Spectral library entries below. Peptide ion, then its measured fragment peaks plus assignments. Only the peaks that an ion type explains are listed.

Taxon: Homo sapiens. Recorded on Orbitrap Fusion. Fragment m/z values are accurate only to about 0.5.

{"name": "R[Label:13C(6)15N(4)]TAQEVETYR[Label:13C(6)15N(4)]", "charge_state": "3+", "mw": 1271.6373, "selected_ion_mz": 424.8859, "peaks": [[578.25, 100, "y4"], [596.31, 90, "b5"], [467.20, 63, "b4"], [449.24, 60, "y3"], [185.11, 56, "y1"], [339.14, 54, "b3 or y5^2"], [579.25, 40, "y4 iso1"], [136.08, 38, "immonium Y"], [560.26, 35, "y4-H2O"], [330.14, 27, "y2-H2O or y5-H2O^2"], [439.22, 25, "a4"], [597.28, 25, "b5 iso1"], [167.07, 23, "y1-H2O"], [311.17, 22, "a3"], [348.17, 21, "y2"], [677.34, 21, "y5"], [468.17, 15, "b4 iso1"], [268.13, 11, "b2"], [678.31, 11, "y5 iso1"], [431.22, 8, "y3-H2O"], [695.32, 5, "b6"], [240.18, 4, "a2"]]}
Confidence in the match: 0.99